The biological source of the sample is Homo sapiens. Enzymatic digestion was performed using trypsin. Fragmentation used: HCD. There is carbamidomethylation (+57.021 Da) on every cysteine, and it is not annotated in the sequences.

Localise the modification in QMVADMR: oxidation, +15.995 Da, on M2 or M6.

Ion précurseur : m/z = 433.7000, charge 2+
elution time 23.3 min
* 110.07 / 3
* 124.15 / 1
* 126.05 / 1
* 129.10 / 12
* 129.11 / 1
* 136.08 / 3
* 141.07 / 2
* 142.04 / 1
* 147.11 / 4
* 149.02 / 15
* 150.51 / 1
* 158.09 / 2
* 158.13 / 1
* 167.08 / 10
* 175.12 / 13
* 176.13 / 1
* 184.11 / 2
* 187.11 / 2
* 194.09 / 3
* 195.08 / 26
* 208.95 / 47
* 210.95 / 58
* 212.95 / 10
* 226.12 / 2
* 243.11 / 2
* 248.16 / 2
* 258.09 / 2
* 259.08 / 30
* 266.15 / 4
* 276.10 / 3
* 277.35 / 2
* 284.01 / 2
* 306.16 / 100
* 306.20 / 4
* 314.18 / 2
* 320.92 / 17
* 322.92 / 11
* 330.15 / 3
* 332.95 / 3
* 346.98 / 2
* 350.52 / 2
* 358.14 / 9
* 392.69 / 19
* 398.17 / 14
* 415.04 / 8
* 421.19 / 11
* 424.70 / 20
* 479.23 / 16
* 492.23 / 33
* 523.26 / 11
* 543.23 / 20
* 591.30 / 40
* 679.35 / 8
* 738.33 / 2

The site turns out to be M2: QM[Oxidation]VADMR. When tested against y2 at 306.16, y4 at 492.23 and y5 at 591.30, the placement at M2 holds and the placement at M6 does not.

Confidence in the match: firm, 99%
What each peak is:
y1-NH3 158.09
y1 175.12
y1 M+1 176.13
b2-H2O 258.09
b2-NH3 259.08
b2 276.10
y2 306.16
b3-NH3 358.14
y3 421.19
precursor-H2O(2+) 424.70
y4 492.23
b5-H2O 543.23
y5 591.30
y6 738.33